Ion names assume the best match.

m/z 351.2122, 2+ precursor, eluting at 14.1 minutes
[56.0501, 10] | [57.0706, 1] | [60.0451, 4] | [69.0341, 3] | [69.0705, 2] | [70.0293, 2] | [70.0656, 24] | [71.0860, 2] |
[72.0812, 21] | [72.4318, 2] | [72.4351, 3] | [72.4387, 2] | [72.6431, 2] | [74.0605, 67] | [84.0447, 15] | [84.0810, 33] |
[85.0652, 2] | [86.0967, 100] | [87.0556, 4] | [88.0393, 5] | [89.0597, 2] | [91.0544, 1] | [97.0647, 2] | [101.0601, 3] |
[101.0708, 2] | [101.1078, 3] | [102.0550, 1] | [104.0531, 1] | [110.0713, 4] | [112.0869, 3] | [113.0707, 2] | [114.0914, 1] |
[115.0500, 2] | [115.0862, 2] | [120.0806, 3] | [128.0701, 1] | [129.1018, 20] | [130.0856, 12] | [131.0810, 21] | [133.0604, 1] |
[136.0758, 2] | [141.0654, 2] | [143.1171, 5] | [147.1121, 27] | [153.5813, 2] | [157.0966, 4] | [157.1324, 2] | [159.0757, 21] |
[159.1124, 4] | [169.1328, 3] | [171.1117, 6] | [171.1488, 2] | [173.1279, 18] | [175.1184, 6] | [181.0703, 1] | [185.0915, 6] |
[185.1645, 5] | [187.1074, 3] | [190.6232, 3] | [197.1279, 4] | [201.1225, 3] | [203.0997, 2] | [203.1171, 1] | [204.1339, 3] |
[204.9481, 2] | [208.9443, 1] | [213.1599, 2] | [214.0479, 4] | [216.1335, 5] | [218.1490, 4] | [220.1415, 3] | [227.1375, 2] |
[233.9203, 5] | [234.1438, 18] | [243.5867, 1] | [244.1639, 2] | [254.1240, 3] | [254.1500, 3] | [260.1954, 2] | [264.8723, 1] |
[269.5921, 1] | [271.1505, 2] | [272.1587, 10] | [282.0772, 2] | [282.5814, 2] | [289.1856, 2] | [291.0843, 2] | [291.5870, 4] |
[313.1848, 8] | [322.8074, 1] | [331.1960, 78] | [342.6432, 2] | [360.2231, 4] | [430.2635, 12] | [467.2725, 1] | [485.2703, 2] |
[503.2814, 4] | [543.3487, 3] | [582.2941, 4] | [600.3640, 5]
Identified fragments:
- 60.0451: Imm-S
- 70.0656: Imm-P
- 72.0812: Imm-V
- 74.0605: a1
- 84.0810: Imm-K-NH3
- 86.0967: Imm-L/I
- 101.1078: Imm-K
- 129.1018: y1-H2O
- 130.0856: y1-NH3
- 131.0810: a2
- 141.0654: b2-H2O
- 143.1171: GL-CO internal
- 147.1121: y1
- 157.0966: PS-CO internal
- 159.0757: b2
- 169.1328: VP-CO internal
- 171.1117: GL internal
- 185.0915: PS internal
- 185.1645: LV-CO internal
- 197.1279: VP internal
- 213.1599: LV internal
- 216.1335: y2-H2O
- 234.1438: y2
- 244.1639: a3
- 254.1500: b3-H2O
- 272.1587: b3
- 313.1848: y3-H2O
- 331.1960: y3
- 430.2635: y4
- 543.3487: y5
- 600.3640: y6
Top candidate: TGLVPSK
ID confidence: 99%
Competing matches: -
Elemental formula: C31H56N8O10
Mass error: -3.0 ppm
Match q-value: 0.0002
Source protein: Tyrosine--tRNA ligase (tyrS, A0A0K2GCB0)
Protein's organism: Nitrospira moscoviensis
Precursor neutral mass: 700.410 Da
Order taken from the database: none

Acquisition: The sample material stems from Nitrospira moscoviensis. Proteins were subjected to digestion with trypsin. Recorded on Q Exactive.